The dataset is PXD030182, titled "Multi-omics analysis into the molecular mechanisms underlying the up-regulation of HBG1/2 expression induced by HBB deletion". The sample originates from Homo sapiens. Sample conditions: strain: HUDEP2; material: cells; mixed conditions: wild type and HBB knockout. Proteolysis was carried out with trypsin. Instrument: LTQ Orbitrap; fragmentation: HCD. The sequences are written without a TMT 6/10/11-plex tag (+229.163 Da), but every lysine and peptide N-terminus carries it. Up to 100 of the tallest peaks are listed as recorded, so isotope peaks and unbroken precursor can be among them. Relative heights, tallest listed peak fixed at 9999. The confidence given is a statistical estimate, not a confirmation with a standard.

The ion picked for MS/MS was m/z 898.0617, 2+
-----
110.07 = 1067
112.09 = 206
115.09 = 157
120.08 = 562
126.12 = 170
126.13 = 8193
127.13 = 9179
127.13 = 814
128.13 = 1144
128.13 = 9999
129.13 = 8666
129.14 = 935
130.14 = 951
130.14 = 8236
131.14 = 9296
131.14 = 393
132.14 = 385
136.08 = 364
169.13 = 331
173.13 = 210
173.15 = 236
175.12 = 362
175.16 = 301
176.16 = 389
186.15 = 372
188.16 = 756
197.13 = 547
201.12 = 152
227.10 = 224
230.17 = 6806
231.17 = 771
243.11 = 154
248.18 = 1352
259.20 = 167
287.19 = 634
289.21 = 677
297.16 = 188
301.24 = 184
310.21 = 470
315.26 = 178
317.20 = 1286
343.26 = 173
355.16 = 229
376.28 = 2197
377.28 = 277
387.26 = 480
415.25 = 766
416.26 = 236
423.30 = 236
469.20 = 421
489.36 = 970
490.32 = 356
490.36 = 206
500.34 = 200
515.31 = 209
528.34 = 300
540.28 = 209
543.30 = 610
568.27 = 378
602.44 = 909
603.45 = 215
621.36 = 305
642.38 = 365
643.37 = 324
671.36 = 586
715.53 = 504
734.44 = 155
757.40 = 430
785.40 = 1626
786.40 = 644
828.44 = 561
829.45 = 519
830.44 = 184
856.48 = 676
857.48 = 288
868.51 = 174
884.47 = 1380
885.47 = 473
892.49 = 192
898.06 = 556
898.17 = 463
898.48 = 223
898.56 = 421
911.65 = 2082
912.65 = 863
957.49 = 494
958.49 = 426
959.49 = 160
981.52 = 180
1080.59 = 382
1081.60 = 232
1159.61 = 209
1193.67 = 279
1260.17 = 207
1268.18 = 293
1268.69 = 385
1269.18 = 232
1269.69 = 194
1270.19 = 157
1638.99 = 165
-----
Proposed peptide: SPEQNVPVILLK [secure]
Mods: only the fixed ones | Chemical formula: C77[13C]8H145N17[15N]2O22 | Error: +3.8 ppm | Bond coverage: 10 of 11 | Protein match: IQ calmodulin-binding motif-containing protein 1 (IQCB1, Q15051) | Residues: 20-31 | Protein's organism: Homo sapiens | Precursor neutral mass: 1794.109 Da | Order taken from the database: P2-E3
Peak labels:
128.13 tag reporter
131.14 tag reporter
127.13 tag reporter
129.13 tag reporter
130.14 tag reporter
126.13 tag reporter
230.17 whole tag
376.28 y1
911.65 y6
785.40 b5
884.47 b6
317.20 b1
128.13 tag reporter
489.36 y2
130.14 tag reporter
129.14 tag reporter
602.44 y3
912.65 y6 isotope
127.13 tag reporter
231.17 whole tag isotope
289.21 a1
856.48 a6
786.40 b5 isotope
543.30 b3
671.36 b4
898.06 parent++
715.53 y4
885.47 b6 isotope
310.21 internal-PVI
757.40 a5
898.56 parent++ isotope
469.20 internal-PEQN
131.14 tag reporter
132.14 tag reporter isotope
1080.59 b8
568.27 internal-PEQNV
857.48 a6 isotope
1193.67 b9
377.28 y1 isotope
423.30 internal-PVIL
1081.60 b8 isotope
355.16 internal-PEQ
603.45 y3 isotope
515.31 a3
490.36 y2 isotope
981.52 b7
126.12 tag reporter
Probable second peptide in the scan: GQLNADEISLRPAQSFLMNK/3 at m/z 897.50, with b2 415.25, y2 490.32, b3 528.34, y3 621.36, b4 642.38, y4 734.44, b6 828.44, b7 957.49